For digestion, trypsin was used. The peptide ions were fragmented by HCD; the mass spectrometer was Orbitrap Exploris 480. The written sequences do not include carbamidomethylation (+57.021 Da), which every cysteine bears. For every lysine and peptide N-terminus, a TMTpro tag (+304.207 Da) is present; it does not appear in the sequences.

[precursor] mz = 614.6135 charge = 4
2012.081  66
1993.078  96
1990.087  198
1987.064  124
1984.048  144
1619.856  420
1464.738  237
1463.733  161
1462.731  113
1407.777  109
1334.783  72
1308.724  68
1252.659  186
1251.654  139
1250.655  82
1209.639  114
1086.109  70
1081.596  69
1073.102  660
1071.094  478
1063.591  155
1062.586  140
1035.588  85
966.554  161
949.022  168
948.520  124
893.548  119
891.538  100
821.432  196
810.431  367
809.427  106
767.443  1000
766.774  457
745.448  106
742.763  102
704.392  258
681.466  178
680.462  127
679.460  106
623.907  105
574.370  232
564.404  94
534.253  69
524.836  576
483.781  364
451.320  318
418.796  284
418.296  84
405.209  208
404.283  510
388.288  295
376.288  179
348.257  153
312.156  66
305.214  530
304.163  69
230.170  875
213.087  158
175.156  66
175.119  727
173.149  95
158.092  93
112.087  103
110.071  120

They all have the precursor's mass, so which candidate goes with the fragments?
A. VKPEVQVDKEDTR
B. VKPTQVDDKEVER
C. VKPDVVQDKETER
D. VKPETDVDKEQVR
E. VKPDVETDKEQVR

C, namely VKPDVVQDKETER. Matches among the b and y ions: 5 for A, 6 for B, 17 for C, 5 for D and 10 for E.

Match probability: 0.99
Peaks accounted for:
ion	m/z
R-NH3 immonium	112.09
y1-NH3	158.09
y1	175.12
y2	304.16
cleaved tag	305.21
int(PDV)	312.16
a1	376.29
b1	404.28
y3	405.21
b2^2+	418.80
y5^2+	483.78
b4^2+	524.84
y4	534.25
b5^2+	574.37
b6^2+	623.91
y9^2+	704.39
b8^2+	745.45
y11^2+	810.43
y5	966.55
y7	1209.64
y9	1407.78
y11	1619.86